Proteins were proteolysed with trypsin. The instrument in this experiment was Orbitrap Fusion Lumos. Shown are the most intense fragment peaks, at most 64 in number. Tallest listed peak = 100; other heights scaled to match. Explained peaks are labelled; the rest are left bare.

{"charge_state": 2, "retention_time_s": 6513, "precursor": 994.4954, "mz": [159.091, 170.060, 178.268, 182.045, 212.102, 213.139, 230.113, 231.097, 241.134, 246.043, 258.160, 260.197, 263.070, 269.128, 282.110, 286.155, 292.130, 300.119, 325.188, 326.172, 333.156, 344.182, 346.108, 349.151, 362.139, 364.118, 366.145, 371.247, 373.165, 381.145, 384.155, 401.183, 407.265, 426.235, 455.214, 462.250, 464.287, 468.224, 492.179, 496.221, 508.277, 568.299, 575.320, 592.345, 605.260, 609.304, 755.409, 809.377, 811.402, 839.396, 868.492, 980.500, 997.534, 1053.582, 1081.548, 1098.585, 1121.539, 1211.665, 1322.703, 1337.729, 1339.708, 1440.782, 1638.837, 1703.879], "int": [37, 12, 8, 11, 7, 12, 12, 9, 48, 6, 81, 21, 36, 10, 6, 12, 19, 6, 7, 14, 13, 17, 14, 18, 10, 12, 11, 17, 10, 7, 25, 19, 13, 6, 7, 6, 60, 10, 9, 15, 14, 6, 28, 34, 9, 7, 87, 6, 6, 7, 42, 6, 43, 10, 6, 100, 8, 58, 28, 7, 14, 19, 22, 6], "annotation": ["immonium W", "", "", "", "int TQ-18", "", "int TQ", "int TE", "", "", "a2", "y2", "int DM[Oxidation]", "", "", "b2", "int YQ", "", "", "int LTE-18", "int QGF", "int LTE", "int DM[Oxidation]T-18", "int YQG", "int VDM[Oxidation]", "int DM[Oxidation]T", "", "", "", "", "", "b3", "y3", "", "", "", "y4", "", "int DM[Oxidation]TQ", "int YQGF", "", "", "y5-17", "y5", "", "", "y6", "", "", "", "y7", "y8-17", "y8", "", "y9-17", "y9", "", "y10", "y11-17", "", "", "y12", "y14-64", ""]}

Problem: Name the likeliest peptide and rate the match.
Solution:
#1 WVDM[Oxidation]TQLTEIYQGFIK (99%)

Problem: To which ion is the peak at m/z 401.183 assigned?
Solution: m/z 401.183 corresponds to b3, i.e. the first 3 residues (WVD), charge 1+.